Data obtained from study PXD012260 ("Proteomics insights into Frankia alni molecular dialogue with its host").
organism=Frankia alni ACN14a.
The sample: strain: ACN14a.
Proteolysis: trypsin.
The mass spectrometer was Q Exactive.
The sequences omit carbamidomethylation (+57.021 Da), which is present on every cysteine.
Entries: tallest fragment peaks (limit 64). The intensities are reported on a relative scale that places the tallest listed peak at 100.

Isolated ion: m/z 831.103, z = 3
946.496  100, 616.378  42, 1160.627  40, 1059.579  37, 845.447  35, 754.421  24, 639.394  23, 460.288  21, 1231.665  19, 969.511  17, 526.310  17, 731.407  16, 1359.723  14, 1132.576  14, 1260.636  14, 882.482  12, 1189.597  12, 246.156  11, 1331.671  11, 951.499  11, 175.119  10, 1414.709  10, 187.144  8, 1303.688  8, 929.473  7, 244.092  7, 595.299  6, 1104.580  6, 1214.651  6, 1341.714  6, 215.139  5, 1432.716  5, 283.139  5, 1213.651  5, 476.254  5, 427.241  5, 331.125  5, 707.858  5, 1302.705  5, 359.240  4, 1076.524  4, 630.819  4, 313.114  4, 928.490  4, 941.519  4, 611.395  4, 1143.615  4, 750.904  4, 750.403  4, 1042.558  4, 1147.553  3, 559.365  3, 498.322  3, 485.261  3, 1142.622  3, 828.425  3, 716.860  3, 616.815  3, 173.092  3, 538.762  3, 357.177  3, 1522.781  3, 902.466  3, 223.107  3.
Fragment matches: 175.119 [y1 +R] | 246.156 [y2 +A] | 359.240 [y3 +I] | 460.288 [y4 +T] | 616.378 [y6 +GV] | 731.407 [y7 +D] | 845.447 [y8 +N] | 946.496 [y9 +T] | 1059.579 [y10 +I] | 1160.627 [y11 +T] | 1231.665 [y12 +A] | 1302.705 [y13 +A] | 1359.723 [y14 +G] | 1522.781 [y15 +Y] | 427.241 [b4] | 526.310 [b5 +V] | 639.394 [b6 +I] | 754.421 [b7 +D] | 882.482 [b8 +Q] | 969.511 [b9 +S] | 485.261 [b9^2] | 1132.576 [b10 +Y] | 1189.597 [b11 +G] | 595.299 [b11^2] | 1260.636 [b12 +A] | 630.819 [b12^2] | 1331.671 [b13 +A] | 1432.716 [b14 +T] | 716.860 [b14^2] | 828.425 [y8-NH3] | 928.490 [y9-H2O] | 929.473 [y9-NH3] | 1042.558 [y10-NH3] | 1142.622 [y11-H2O] | 1213.651 [y12-H2O] | 1341.714 [y14-H2O] | 951.499 [b9-H2O] | 476.254 [b9-H2O^2] | 1414.709 [b14-H2O] | 707.858 [b14-H2O^2] | 611.395 [a6] | 941.519 [a9] | 1104.580 [a10] | 173.092 [AT internal] | 187.144 [TI-CO internal] | 215.139 [TI internal] | 244.092 [DQ internal] | 313.114 [DQS-H2O internal] | 331.125 [DQS internal] | 357.177 [IDQ internal] | 1214.651 [y12-H2O+i]
Peptide: GRNVVIDQSYGAATITNDGVTIAR
ID confidence: 0.99
Not ruled out: none found
Mods: none; Formula: C105H175N33O37; Matched intensity: 93%; Backbone bonds with an ion: 19 of 23; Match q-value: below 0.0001; From protein: Chaperonin GroEL 1 (groEL1, Q0RRL9); Residues: 34-57; Precursor neutral mass: 2490.287 Da